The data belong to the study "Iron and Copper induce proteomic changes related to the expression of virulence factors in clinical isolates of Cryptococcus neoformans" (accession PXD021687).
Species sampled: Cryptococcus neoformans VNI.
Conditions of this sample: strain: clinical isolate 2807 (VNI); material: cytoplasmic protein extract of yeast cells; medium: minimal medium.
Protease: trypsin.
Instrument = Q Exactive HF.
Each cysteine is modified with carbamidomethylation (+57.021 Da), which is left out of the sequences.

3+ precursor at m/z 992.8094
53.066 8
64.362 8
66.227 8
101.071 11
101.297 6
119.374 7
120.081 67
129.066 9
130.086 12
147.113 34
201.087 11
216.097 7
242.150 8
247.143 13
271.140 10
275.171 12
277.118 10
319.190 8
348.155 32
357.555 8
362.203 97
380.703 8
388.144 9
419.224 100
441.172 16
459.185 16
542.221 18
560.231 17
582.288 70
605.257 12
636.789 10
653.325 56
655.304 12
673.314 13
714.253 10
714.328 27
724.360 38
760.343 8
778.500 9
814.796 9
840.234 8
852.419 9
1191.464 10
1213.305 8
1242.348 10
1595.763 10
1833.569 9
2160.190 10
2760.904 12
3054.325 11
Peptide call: DGAGSATLSMAQAGAEFAEFVLQAAYGSQK, good
Theoretical neutral mass: 2975.3971 Da; Bond coverage: 13 of 29; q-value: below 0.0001; Taxon: Cryptococcus neoformans
Fragment ions:
101.071 → Q immonium
120.081 → F immonium
129.066 → int GA
130.086 → y1-NH3
147.113 → y1
201.087 → int AE
216.097 → a3
242.150 → int LQ
247.143 → int FV
271.140 → int AQA
275.171 → y2
277.118 → int EF
348.155 → int AEF
362.203 → y3
388.144 → b5
419.224 → y4
441.172 → b6-H2O
459.185 → b6
542.221 → b7-H2O
560.231 → b7
582.288 → y5
653.325 → y6
655.304 → b8-H2O
673.314 → b8
724.360 → y7
760.343 → b9
852.419 → y8